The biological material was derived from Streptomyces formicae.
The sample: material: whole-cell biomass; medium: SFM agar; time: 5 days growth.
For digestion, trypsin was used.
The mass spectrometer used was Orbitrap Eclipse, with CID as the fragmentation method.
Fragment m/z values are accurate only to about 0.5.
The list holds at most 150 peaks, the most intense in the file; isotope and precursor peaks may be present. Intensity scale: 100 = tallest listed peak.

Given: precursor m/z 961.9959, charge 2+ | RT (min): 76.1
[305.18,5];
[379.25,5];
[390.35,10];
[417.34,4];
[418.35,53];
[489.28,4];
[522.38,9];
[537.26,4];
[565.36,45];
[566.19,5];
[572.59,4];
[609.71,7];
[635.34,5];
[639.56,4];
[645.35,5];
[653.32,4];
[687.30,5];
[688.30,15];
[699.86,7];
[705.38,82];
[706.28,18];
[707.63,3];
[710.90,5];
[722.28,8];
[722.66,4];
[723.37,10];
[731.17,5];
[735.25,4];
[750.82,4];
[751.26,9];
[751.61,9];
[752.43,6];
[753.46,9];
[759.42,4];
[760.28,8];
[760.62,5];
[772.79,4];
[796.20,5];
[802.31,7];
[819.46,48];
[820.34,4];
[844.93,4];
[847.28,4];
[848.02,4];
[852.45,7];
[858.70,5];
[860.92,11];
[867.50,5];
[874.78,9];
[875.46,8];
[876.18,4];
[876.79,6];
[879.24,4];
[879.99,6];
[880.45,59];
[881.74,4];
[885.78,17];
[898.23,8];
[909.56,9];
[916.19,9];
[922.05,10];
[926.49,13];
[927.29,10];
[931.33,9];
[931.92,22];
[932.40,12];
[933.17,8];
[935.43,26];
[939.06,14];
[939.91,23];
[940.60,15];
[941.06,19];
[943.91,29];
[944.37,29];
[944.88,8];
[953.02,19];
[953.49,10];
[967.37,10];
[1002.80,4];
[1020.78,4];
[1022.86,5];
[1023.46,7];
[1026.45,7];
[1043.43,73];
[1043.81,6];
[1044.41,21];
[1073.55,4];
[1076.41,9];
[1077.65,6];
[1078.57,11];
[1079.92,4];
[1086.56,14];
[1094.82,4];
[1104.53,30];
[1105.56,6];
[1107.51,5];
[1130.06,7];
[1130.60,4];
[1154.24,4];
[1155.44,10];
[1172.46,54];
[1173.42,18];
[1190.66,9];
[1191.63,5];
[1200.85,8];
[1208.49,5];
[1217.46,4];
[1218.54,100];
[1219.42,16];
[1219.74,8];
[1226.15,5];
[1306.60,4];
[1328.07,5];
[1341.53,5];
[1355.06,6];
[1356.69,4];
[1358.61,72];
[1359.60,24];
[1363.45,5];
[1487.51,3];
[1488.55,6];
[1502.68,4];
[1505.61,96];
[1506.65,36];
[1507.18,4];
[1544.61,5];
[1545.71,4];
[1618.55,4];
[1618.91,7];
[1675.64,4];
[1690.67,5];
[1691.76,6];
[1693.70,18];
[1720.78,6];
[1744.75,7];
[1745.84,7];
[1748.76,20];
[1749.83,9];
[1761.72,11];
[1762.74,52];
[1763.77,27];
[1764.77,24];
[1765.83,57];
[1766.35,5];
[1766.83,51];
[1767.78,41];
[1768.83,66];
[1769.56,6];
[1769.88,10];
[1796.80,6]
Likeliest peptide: [TMTpro]-LFWESHNPTQGFR - very strong, 99%
Precursor mass error: +0.7 ppm; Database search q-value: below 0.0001; Taxon: Streptomyces formicae; Order not fixed by the main ion series: P8-Q10, G11-F12
Labelled peaks:
379.25	y3
705.38	y6
819.46	y7
1043.43	y9
522.38	y9++
1172.46	y10
1358.61	y11
1505.61	y12
753.46	y12++
418.35	b1
565.36	b2
751.26	b3
880.45	b4
967.37	b5
1104.53	b6
1218.54	b7
1748.76	b12
305.18	y2-NH3
489.28	y4-H2O
687.30	y6-H2O
688.30	y6-NH3
802.31	y7-NH3
1026.45	y9-NH3
1155.44	y10-NH3
1341.53	y11-NH3
1086.56	b6-H2O
390.35	a1
537.26	a2
723.37	a3
852.45	a4
953.02	p-H2O++
566.19	b2 13C
706.28	y6 13C
820.34	y7 13C
1105.56	b6 13C
1173.42	y10 13C
1219.42	b7 13C
1359.60	y11 13C
1506.65	y12 13C
1749.83	b12 13C